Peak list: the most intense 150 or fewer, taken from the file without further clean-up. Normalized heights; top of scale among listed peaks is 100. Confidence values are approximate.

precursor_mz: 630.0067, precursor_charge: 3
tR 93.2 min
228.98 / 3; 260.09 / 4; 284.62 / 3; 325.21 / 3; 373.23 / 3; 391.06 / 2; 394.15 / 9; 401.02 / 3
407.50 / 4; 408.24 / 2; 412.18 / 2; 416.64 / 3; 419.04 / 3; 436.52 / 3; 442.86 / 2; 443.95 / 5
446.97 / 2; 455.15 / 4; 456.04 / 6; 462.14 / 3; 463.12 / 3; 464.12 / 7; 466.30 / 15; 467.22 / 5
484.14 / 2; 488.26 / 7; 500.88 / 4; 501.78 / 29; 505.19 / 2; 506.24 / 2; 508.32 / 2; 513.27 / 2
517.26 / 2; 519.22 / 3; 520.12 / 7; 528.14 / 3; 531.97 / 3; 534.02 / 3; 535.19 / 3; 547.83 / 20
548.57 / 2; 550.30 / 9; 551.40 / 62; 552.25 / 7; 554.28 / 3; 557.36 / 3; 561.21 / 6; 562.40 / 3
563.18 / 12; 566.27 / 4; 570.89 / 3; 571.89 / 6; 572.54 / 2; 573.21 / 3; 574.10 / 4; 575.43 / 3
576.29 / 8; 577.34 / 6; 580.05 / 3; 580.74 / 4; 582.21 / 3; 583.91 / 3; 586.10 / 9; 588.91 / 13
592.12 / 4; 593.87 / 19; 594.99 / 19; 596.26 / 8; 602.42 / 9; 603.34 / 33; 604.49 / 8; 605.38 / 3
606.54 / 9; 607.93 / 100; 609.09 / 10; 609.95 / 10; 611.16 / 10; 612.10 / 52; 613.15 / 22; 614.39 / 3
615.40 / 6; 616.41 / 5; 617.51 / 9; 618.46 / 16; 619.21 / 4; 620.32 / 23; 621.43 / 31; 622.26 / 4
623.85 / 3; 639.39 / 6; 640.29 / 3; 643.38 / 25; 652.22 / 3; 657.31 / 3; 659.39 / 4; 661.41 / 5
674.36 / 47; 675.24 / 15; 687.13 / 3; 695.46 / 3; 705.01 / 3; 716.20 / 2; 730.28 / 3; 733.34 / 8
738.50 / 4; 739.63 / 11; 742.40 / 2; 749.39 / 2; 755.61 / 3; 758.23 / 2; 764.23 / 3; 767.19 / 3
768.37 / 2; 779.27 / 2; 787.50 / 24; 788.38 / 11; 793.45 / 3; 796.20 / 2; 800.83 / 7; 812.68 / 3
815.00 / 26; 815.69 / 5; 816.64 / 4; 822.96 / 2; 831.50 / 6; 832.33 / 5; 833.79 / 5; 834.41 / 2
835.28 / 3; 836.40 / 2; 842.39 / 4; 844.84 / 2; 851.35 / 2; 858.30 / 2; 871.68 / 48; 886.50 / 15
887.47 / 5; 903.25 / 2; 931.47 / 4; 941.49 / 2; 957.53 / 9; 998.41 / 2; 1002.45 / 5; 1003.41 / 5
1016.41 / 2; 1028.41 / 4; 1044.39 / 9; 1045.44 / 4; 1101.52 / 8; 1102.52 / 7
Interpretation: NPIN(deam)YTQVAVLADDILK [70%]; alternatively NPINYTQ(deam)VAVLADDILK [20%]; alternatively N(deam)PINYTQVAVLADDILK [5%]
The site of the modification is ambiguous.
Measured neutral mass: 1886.998 Da
Annotated peaks (best match): b11 2+ at 607.93, b10 2+ at 551.40, b16 2+ at 871.68, y6 at 674.36, y5 at 603.34, b9 2+ at 501.78, b15 2+ at 815.00, y12 2+ or b12 2+ at 643.38, y7 at 787.50, y6 13C at 675.24, y8 at 886.50, b8 2+ at 466.30, y7 13C at 788.38, y7 2+ at 394.15, y9 at 957.53, y5 13C at 604.49, b10 at 1101.52, y4 at 488.26, b9 at 1002.45, b8 at 931.47, b3 at 325.21

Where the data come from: Enzymatic digestion was performed using trypsin. Method used for fragmentation: CID. Fragment masses are of low resolution, good to about 0.5 m/z.